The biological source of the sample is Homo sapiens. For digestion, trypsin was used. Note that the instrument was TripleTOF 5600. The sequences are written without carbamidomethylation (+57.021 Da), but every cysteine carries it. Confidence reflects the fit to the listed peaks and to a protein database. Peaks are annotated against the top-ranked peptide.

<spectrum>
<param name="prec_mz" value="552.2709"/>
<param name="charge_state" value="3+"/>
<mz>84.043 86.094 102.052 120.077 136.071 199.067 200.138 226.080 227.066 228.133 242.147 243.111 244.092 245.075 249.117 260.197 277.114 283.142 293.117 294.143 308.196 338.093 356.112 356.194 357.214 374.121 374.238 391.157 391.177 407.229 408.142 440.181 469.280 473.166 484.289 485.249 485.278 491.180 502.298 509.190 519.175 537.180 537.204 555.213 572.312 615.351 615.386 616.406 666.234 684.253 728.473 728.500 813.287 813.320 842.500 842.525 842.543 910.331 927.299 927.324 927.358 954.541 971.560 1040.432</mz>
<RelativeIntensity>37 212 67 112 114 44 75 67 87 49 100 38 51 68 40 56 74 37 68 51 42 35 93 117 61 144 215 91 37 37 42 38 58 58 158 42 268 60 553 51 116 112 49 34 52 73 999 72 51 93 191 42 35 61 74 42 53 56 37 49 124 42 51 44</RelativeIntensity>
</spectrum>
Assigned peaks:
m/z 260.197: y2 +LK
m/z 374.238: y3 +N
m/z 502.298: y4 +Q
m/z 615.386: y5 +I
m/z 308.196: y5^2
m/z 728.473: y6 +I
m/z 842.500: y7 +N
m/z 971.560: y8 +E
m/z 245.075: b2 +ED
m/z 374.121: b3 +E
m/z 537.180: b4 +Y
m/z 684.253: b5 +F
m/z 813.287: b6 +E
m/z 927.324: b7 +N
m/z 1040.432: b8 +I
m/z 357.214: y3-NH3
m/z 484.289: y4-H2O
m/z 485.278: y4-NH3
m/z 954.541: y8-NH3
m/z 227.066: b2-H2O
m/z 356.112: b3-H2O
m/z 519.175: b4-H2O
m/z 666.234: b5-H2O
m/z 509.190: a4
m/z 200.138: NI-CO internal
m/z 226.080: EN-H2O internal
m/z 228.133: NI internal
m/z 243.111: QN internal
m/z 244.092: EN internal
m/z 356.194: IQN internal
m/z 408.142: DEY internal
m/z 440.181: EYF internal
m/z 469.280: NIIQ internal
m/z 84.043: immonium E-H2O
m/z 86.094: immonium L/I
Best hit: EDEYFENIIQNLK
Confidence in the match: very high, 99%
Competing matches: none in contention
Modified residues: none | Formula: C74H111N17O26 | Calculated monoisotopic mass: 1653.7886 Da | Backbone bonds with an ion: 10 of 12 | Taxon: Homo sapiens | Stretches of unproven order: E1-D2, L12-K13